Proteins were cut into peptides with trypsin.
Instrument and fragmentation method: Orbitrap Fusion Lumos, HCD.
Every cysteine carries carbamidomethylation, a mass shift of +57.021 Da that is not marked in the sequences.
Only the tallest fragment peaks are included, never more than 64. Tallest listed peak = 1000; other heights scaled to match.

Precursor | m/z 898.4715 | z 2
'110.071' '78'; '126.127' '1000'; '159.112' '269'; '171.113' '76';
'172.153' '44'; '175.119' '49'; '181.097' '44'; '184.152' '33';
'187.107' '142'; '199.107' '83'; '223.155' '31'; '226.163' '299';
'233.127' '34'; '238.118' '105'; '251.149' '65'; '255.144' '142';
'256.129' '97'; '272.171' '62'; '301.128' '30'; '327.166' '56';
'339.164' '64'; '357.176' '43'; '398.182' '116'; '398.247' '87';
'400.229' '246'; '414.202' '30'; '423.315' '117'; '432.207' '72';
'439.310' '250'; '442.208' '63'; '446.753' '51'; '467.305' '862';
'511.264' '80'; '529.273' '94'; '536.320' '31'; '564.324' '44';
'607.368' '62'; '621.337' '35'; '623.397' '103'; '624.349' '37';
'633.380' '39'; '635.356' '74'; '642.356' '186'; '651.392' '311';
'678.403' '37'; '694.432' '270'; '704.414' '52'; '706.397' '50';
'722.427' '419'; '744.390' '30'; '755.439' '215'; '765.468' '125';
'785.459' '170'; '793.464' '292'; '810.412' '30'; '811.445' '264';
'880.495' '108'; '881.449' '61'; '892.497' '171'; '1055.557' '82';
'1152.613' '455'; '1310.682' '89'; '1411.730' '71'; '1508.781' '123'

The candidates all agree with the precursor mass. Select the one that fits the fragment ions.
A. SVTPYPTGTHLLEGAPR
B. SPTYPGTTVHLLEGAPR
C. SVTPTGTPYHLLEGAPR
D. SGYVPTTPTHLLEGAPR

Selected: C, SVTPTGTPYHLLEGAPR. Matched b and y ions per candidate: 11 for A, 8 for B, 14 for C and 8 for D.

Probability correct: 99%
Fragment ions:
175.119 y1
272.171 y2
400.229 y4
529.273 y5
642.356 y6
755.439 y7
892.497 y8
446.753 y8^2
1055.557 y9
1152.613 y10
1310.682 y12
1411.730 y13
1508.781 y14
187.107 b2
255.144 y2-17
511.264 y5-18
624.349 y6-18
159.112 a2
238.118 internal PTG-18
256.129 internal PTG
357.176 internal TPTG
398.182 internal PYH
110.071 imm. H